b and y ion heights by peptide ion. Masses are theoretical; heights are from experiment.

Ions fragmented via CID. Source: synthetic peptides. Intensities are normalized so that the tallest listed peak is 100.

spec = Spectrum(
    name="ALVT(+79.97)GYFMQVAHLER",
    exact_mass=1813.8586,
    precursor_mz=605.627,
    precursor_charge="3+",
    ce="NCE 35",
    masses=np.array([185.128,277.656,284.197,304.162,313.174,362.709,417.246,426.738,465.211,492.258,522.232,554.305,565.792,625.342,647.324,675.835,685.296,724.410,756.359,766.342,815.876,820.881,832.364,852.469,983.509,1091.463]),
    heights=np.array([9.0,1.0,5.0,2.0,1.0,1.0,3.0,2.0,2.0,14.0,3.0,8.0,61.0,4.0,16.0,48.0,5.0,4.0,2.0,100.0,41.0,1.0,2.0,1.0,1.0,1.0]),
    ion=["b2","y4++","b3","y2","y5++","y6++","y3","y7++","b4","y8++","b5","y4","y9++","y5","y10++","y11++","b6","y6","b13++","y12++","y13++","b14++","b7","y7","y8","b9"]
)

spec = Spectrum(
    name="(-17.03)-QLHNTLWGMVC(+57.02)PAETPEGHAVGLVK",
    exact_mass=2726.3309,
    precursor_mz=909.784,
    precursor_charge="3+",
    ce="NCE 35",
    masses=np.array([362.182,390.740,416.287,467.233,476.225,503.788,515.355,532.753,554.311,577.273,582.287,586.392,618.833,654.351,662.302,690.357,702.878,710.829,723.451,746.347,780.473,782.893,832.427,861.392,876.436,897.948,926.458,933.458,1006.568,1019.498,1064.498,1071.480,1076.040,1106.999,1107.616,1126.564,1156.533,1163.567,1183.585,1185.044,1236.658,1241.586,1291.120,1307.695,1308.657,1323.597,1404.748,1491.687,1564.779,1620.730,1721.777]),
    heights=np.array([7.0,1.0,8.0,2.0,9.0,18.0,6.0,3.0,17.0,20.0,4.0,6.0,4.0,3.0,7.0,35.0,61.0,2.0,4.0,3.0,9.0,57.0,26.0,11.0,37.0,9.0,39.0,23.0,88.0,100.0,27.0,5.0,39.0,3.0,38.0,16.0,10.0,45.0,17.0,12.0,14.0,10.0,13.0,9.0,5.0,35.0,32.0,3.0,4.0,6.0,3.0]),
    ion=["b3","y8++","y4","b8++","b4","y10++","y5","b9++","y11++","b5","b10++","y6","y12++","y13++","b11++","b6","y14++","b12++","y7","b13++","y8","y15++","y16++","b15++","b7","y17++","y18++","b8","y10","y19++","b9","b19++","y20++","b20++","y11","y21++","b21++","b10","y22++","b22++","y12","b23++","b24++","y13","y24++","b11","y14","b13","y15","b14","b15"]
)

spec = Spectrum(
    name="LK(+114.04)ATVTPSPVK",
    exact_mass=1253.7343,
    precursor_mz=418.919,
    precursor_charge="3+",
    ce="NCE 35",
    masses=np.array([147.113,264.661,314.195,343.234,356.229,364.719,413.245,430.266,527.319,528.314,554.822,571.332,627.382,628.366,728.430]),
    heights=np.array([1.0,52.0,36.0,9.0,12.0,64.0,63.0,3.0,100.0,28.0,3.0,6.0,27.0,20.0,16.0]),
    ion=["y1","b4++","b5++","y3","b2","b6++","b7++","y4","y5","b4","b10++","y10++","b5","y6","b6"]
)

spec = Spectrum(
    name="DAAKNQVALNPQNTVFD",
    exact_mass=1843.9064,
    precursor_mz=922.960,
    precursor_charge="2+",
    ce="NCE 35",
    masses=np.array([281.113,380.182,386.203,481.229,500.246,595.272,625.828,628.305,723.331,727.373,733.373,782.908,794.410,798.410,820.384,829.928,856.442,865.447,911.495,934.427,1025.537,1047.510,1118.548,1217.616,1250.649,1345.675,1364.692,1459.718,1465.739,1564.808]),
    heights=np.array([2.0,1.0,1.0,2.0,1.0,5.0,1.0,8.0,3.0,36.0,6.0,39.0,6.0,18.0,100.0,7.0,28.0,7.0,34.0,29.0,76.0,13.0,34.0,7.0,5.0,2.0,4.0,3.0,2.0,1.0]),
    ion=["y2","y3","b4","y4","b5","y5","b12++","b6","y6","b7","b14++","b15++","y14++","b8","y7","y15++","b16++","y16++","b9","y8","b10","y9","y10","y11","b12","y12","b13","y13","b14","b15"]
)